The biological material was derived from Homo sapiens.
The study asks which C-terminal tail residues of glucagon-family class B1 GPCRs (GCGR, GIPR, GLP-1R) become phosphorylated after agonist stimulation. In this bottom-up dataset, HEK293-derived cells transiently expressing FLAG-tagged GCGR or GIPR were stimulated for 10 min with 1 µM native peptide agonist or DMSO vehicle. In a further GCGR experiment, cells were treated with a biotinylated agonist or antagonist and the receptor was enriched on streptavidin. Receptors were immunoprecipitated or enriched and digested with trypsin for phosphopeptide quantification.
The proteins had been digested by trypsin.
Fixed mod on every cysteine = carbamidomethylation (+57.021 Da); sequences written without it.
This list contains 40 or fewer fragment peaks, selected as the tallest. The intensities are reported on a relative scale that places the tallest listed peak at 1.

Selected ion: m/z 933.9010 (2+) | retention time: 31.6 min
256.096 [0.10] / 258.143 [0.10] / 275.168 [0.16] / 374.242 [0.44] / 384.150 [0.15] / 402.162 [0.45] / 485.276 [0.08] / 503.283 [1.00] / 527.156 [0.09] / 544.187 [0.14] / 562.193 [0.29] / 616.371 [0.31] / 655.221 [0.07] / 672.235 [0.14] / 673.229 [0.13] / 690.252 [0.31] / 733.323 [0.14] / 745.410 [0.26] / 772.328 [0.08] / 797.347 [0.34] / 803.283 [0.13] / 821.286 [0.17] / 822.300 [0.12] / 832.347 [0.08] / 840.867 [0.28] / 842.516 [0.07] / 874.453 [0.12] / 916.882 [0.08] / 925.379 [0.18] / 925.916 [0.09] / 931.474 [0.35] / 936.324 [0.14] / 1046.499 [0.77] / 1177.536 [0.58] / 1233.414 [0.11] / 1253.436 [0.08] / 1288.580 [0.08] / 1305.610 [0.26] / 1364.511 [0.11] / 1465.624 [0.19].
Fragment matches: 256.096 [b3-H2O], 258.143 [y2-NH3], 275.168 [y2], 374.242 [y3], 384.150 [b4-H2O], 402.162 [b4], 485.276 [y4-H2O], 503.283 [y4], 544.187 [b5-H2O], 562.193 [b5], 616.371 [y5], 672.235 [b6-H2O], 673.229 [b6-NH3], 690.252 [b6], 733.323 [y12++], 745.410 [y6], 797.347 [y13++], 803.283 [b7-H2O], 821.286 [b7], 832.347 [y14-NH3++], 840.867 [y14++], 874.453 [y7], 925.379 [parent-NH3++], 931.474 [y8], 936.324 [b8], 1046.499 [y9], 1177.536 [y10], 1233.414 [b11-H2O], 1288.580 [y11-NH3], 1305.610 [y11], 1364.511 [b12], 1465.624 [y12]
Putative peptide: DASQCQMDGEEIEVQK
Est. probability: 0.99
Other contenders: none close
Error: +5.5 ppm
Share of listed intensity explained: 92%
Bond coverage: 13 of 15
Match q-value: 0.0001
From protein: Glucagon receptor (GCGR, P47871)
Position in protein: 117-132
Measured neutral mass: 1865.787 Da